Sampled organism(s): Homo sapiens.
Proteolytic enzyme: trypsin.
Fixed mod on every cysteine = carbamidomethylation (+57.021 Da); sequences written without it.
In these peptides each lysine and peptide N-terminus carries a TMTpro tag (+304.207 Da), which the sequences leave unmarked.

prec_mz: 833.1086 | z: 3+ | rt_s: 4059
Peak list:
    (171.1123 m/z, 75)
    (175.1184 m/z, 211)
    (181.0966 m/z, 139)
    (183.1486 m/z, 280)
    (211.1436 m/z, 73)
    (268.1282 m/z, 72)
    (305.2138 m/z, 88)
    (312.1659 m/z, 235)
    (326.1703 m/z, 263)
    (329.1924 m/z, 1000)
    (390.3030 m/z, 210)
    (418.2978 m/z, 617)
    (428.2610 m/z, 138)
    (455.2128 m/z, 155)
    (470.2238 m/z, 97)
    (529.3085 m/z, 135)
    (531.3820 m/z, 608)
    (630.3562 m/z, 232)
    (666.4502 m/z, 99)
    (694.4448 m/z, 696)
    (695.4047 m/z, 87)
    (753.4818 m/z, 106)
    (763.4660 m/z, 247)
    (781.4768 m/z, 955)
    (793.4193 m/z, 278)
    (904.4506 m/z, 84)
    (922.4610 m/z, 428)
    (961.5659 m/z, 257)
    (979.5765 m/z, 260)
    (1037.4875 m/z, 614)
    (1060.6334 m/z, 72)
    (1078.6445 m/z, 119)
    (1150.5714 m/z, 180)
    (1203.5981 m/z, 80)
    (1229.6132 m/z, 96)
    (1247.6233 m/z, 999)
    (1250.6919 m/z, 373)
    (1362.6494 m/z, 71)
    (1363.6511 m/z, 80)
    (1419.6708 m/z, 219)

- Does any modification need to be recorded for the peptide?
  No.

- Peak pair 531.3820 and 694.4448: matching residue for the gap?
  Taking the difference yields 163.0628, in agreement with tyrosine (Y), residue mass 163.0633.

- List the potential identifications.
  IIYSPTVGDPIDEYTTVPGR (0.99)

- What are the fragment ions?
  m/z 175.1184: y1
m/z 183.1486: int PI-CO
m/z 211.1436: int PI
m/z 305.2138: tag ion
m/z 312.1659: y3-NH3
m/z 326.1703: int DPI
m/z 329.1924: y3
m/z 390.3030: a1
m/z 418.2978: b1
m/z 428.2610: y4
m/z 455.2128: int PIDE
m/z 470.2238: int PTVGD
m/z 529.3085: y5
m/z 531.3820: b2
m/z 630.3562: y6
m/z 666.4502: a3
m/z 694.4448: b3
m/z 753.4818: a4
m/z 763.4660: b4-H2O
m/z 781.4768: b4
m/z 793.4193: y7
m/z 904.4506: y8-H2O
m/z 922.4610: y8
m/z 961.5659: b6-H2O
m/z 979.5765: b6
m/z 1037.4875: y9
m/z 1060.6334: b7-H2O
m/z 1078.6445: b7
m/z 1150.5714: y10
m/z 1229.6132: y11-H2O
m/z 1247.6233: y11
m/z 1250.6919: b9
m/z 1362.6494: y12
m/z 1363.6511: y12 isotope
m/z 1419.6708: y13

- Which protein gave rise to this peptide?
  Collagen alpha-1(XII) chain (COL12A1, Q99715), residues 2057 to 2076.

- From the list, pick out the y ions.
  y1, y3, y4, y5, y6, y7, y8, y9, y10, y11, y12 and y13.